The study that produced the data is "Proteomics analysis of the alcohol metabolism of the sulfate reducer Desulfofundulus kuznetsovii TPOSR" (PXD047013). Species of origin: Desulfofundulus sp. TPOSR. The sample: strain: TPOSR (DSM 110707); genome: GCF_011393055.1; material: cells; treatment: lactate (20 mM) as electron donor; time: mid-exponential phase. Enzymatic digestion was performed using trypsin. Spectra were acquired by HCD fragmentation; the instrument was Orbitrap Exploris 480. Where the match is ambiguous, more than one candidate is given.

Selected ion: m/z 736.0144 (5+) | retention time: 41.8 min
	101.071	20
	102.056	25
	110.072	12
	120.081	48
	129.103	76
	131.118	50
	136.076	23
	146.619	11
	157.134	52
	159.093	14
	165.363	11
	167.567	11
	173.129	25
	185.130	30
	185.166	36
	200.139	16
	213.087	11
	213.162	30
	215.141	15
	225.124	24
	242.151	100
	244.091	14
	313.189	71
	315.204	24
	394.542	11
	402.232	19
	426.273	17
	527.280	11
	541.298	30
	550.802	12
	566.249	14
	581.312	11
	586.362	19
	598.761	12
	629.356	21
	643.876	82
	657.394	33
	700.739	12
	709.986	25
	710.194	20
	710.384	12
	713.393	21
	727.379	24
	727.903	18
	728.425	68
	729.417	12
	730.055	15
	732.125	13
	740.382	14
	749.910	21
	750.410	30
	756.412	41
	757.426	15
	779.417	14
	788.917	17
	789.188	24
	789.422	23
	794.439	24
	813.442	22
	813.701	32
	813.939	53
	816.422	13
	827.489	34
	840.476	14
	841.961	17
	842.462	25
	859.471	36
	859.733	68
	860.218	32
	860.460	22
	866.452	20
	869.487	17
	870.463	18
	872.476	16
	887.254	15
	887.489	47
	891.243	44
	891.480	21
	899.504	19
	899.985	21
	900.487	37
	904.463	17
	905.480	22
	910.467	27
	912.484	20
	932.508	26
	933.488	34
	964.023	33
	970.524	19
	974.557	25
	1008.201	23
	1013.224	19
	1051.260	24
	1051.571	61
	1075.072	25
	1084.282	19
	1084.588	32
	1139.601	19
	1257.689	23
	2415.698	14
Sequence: IQAIVNELNGEKIDVIKWNPDPSKFVAAALSPAK, strong
PTMs: none; Elemental formula: C168H271N43O49; Error: +8.7 ppm; Intensity explained: 36%; Bonds covered: 17 of 33; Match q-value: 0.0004; From protein: Transcription termination/antitermination protein NusA (nusA, A0A1M6B4K7); Position in protein: 258-291; Observed mass: 3675.036 Da
What each peak is:
* 315.204 = y3 +PAK
* 402.232 = y4 +S
* 586.362 = y6 +AL
* 657.394 = y7 +A
* 728.425 = y8 +A
* 827.489 = y9 +V
* 974.557 = y10 +F
* 643.876 = y13++ +PSK
* 749.910 = y15++ +PD
* 899.985 = y17++ +WN
* 964.023 = y18++ +K
* 932.508 = y26+++
* 1013.224 = y28+++ +EL
* 713.393 = y33^5
* 242.151 = b2 +IQ
* 313.189 = b3 +A
* 426.273 = b4 +I
* 129.103 = y1-H2O
* 200.139 = y2-H2O
* 891.480 = y17-NH3++
* 225.124 = b2-NH3
* 750.410 = b7-H2O
* 101.071 = imm Q
* 102.056 = imm E
* 120.081 = imm F
* 159.093 = imm W
* 900.487 = y17++ 13C